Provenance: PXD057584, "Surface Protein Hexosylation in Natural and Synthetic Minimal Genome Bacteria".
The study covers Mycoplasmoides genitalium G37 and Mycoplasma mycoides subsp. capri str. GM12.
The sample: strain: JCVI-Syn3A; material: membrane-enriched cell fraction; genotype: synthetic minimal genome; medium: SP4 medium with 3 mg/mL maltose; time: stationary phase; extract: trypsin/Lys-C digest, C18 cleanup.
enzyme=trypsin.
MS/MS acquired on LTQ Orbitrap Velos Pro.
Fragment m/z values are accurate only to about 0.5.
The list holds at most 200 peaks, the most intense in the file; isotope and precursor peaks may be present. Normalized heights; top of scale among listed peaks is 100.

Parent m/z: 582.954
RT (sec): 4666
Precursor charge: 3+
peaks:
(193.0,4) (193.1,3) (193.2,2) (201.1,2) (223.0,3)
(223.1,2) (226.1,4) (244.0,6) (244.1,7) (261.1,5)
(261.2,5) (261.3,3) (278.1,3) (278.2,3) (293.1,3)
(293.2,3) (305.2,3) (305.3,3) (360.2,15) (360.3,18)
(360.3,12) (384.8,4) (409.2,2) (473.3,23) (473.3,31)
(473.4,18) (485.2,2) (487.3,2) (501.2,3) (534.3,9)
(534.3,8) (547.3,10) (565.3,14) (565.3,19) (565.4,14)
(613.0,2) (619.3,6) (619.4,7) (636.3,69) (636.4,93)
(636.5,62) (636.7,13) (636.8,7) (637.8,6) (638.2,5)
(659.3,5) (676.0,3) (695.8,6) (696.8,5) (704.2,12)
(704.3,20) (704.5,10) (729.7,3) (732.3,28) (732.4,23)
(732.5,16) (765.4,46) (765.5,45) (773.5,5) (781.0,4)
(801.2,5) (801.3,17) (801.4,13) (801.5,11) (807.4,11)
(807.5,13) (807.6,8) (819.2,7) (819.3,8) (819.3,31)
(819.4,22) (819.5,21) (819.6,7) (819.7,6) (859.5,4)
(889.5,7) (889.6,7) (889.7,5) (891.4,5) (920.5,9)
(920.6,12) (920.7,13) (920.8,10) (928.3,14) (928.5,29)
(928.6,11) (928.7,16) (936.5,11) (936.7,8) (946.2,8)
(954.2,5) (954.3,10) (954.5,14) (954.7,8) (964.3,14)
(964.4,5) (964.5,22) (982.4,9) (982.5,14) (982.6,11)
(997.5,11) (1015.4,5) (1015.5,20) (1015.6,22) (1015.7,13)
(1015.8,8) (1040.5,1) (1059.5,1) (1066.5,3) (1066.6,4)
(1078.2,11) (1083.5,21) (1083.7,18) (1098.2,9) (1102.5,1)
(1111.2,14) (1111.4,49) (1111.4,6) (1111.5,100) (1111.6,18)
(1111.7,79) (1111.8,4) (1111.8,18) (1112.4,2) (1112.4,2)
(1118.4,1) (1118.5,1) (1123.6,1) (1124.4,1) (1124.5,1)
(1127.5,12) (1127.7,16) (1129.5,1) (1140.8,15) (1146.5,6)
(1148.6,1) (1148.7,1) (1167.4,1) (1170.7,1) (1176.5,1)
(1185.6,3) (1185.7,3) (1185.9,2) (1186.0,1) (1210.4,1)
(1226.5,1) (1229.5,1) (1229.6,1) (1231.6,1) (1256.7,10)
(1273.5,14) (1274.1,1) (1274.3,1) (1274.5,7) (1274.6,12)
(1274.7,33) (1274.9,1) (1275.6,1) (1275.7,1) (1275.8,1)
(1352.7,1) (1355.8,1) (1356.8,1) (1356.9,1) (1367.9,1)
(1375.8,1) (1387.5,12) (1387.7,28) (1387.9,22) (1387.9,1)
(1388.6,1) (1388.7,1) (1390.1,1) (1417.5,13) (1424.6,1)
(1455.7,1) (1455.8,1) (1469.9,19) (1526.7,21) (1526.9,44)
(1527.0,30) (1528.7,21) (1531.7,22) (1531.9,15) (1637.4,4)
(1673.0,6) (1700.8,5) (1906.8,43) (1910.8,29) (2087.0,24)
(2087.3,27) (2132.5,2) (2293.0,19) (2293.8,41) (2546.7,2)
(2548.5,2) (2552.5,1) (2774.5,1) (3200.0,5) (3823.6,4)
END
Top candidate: [Carbamidomethyl]-YGFHGISYEYIVNK
Confidence: 0.65
Close rivals: YGFH[Carbamidomethyl]GISYEYIVNK, probability 0.20
The peaks do not settle the modification site.
From protein: Acetate kinase (ackA, Q6MTX5)
Neutral mass: 1745.840 Da
Peak assignments for the leading candidate:
- y2, 261.2
- y3, 360.3
- y4, 473.3
- y5, 636.4
- y6, 765.4
- y7, 928.5
- y8, 1015.6
- y9^2, 565.3
- y10, 1185.7
- y12, 1469.9
- y13, 1526.9
- b2, 278.2
- b5, 619.3
- b6, 732.3
- b7, 819.3
- b8, 982.5
- b9, 1111.5
- b10, 1274.7
- b10^2, 638.2
- b11, 1387.7
- b13^2, 801.2
- y2-17, 244.1
- y8-18, 997.5
- b8-18, 964.5
- b9-18^2, 547.3
- a1, 193.1
- a4, 534.3
- a6, 704.3
- a8, 954.5
- a9, 1083.5